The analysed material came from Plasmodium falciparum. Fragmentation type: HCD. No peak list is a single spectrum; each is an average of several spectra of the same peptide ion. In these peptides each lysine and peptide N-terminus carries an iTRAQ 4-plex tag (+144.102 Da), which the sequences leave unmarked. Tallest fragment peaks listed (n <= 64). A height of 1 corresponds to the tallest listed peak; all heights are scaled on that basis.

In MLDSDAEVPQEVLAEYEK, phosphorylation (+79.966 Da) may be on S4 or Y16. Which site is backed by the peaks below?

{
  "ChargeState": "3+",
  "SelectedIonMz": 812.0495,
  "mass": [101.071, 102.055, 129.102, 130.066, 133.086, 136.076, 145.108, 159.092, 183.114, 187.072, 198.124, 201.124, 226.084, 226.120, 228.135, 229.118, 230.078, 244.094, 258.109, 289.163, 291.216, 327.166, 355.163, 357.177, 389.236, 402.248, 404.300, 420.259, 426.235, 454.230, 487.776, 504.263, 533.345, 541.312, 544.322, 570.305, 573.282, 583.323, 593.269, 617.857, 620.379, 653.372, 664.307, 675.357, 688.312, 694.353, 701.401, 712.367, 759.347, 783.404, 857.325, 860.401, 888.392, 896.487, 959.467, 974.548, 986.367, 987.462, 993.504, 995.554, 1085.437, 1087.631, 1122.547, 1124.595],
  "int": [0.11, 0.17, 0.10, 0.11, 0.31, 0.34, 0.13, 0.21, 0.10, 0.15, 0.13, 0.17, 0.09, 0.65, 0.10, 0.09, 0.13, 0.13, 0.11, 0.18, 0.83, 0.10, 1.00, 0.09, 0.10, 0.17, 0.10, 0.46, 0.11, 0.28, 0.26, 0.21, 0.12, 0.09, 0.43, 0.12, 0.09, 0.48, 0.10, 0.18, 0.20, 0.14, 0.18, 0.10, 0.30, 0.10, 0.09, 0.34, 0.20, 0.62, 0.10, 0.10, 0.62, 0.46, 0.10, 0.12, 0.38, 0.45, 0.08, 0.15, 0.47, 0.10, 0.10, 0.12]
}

The modification sits at S4, so the peptide is MLDS(ph)DAEVPQEVLAEYEK. There is a fit between y3 at 583.323, y5 at 783.404 and b8 at 1085.437 and S4, and none between y3 at 583.323, y5 at 783.404 and b8 at 1085.437 and Y16.

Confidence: confident
Interpreted peaks: 101.071 [imm. Q] | 102.055 [imm. E] | 136.076 [imm. Y] | 145.108 [intact tag] | 187.072 [DA internal] | 198.124 [PQ-CO internal] | 201.124 [LD-CO internal] | 226.120 [PQ internal] | 229.118 [LD internal] | 258.109 [QE internal] | 291.216 [y1] | 355.163 [PQE internal] | 357.177 [QEV internal] | 389.236 [b2] | 402.248 [y2-H2O] | 420.259 [y2] | 454.230 [EVPQ internal] | 504.263 [b3] | 573.282 [b4-H3PO4] | 583.323 [y3] | 675.357 [y10 2+] | 688.312 [b5-H3PO4] | 694.353 [y4-H2O] | 712.367 [y4] | 759.347 [b6-H3PO4] | 783.404 [y5] | 857.325 [b6] | 888.392 [b7-H3PO4] | 896.487 [y6] | 986.367 [b7] | 987.462 [b8-H3PO4] | 995.554 [y7] | 1085.437 [b8] | 1124.595 [y8]